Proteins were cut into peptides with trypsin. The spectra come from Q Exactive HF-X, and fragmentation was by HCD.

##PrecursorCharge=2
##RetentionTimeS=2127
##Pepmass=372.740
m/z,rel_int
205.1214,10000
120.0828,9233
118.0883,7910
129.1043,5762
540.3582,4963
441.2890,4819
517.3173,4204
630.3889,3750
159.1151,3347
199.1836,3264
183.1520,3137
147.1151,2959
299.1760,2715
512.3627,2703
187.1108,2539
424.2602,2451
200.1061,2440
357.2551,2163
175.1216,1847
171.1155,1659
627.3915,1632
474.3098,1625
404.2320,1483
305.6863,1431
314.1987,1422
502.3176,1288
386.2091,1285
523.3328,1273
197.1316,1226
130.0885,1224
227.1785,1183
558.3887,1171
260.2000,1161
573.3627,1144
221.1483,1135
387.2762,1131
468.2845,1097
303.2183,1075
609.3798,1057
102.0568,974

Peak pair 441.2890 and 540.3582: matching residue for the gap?
Observed 99.0692, residue mass 99.0684, matched to valine (V).

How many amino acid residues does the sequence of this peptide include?
7 residues in total.

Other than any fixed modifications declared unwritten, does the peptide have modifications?
Negative.

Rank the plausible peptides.
KIAQVSV - good, 90%

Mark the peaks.
118.0883 y1; 187.1108 y2-H2O; 205.1214 y2; 221.1483 b4^2+; 299.1760 int. AQV; 305.6863 b6-NH3^2+; 314.1987 b6^2+; 386.2091 int. AQVS; 424.2602 b4-NH3; 441.2890 b4; 512.3627 a5; 523.3328 b5-NH3; 540.3582 b5; 609.3798 b6-H2O; 627.3915 b6

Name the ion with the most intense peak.
The signal at m/z 205.1214 is annotated y2: the last 2 residues (SV), charge 1+.

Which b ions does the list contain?
b4, b5 and b6.